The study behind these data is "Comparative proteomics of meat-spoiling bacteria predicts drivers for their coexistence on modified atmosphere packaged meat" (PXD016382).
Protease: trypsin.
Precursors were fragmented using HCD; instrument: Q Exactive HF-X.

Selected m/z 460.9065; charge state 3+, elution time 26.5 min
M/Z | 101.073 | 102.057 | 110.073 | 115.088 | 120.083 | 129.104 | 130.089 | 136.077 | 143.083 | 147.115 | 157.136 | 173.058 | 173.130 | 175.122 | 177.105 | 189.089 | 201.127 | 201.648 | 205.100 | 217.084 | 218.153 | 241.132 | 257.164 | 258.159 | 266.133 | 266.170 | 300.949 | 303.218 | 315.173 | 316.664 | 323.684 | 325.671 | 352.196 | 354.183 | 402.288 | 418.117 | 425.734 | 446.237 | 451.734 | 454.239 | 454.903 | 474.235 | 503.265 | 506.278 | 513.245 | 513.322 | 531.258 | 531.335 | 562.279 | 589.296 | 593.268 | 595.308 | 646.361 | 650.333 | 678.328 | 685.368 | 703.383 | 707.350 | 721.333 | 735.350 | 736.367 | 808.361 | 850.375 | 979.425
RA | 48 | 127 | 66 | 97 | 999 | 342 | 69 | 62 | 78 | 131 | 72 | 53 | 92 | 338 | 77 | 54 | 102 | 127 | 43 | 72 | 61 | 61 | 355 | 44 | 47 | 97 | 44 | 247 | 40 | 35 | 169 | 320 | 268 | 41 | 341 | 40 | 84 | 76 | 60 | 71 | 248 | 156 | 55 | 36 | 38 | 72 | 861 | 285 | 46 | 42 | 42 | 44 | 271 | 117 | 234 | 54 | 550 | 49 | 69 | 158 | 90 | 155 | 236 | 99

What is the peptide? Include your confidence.
TRSEGFGDEVKR
Assignment confidence: 99%
Other contenders: none found

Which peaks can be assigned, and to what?
mz,ion
102.057,imm. E
120.083,imm. F
173.058,int. GD
175.122,y1
177.105,int. GF-CO
189.089,int. SE-CO
201.648,y3++
205.100,int. GF
217.084,int. SE
241.132,b2-NH3
257.164,y4-H2O++
258.159,b2
266.133,b5++
266.170,y4++
303.218,y2
315.173,y5-NH3++
323.684,y5++
352.196,y6++
402.288,y3
425.734,y7++
454.239,y8++
454.903,precursor-H2O+++
474.235,b4
503.265,a5
513.245,b5-H2O
513.322,y4-H2O
531.258,b5
531.335,y4
562.279,y10++
646.361,y5
650.333,a6
678.328,b6
685.368,y6-H2O
703.383,y6
735.350,b7
850.375,b8
979.425,b9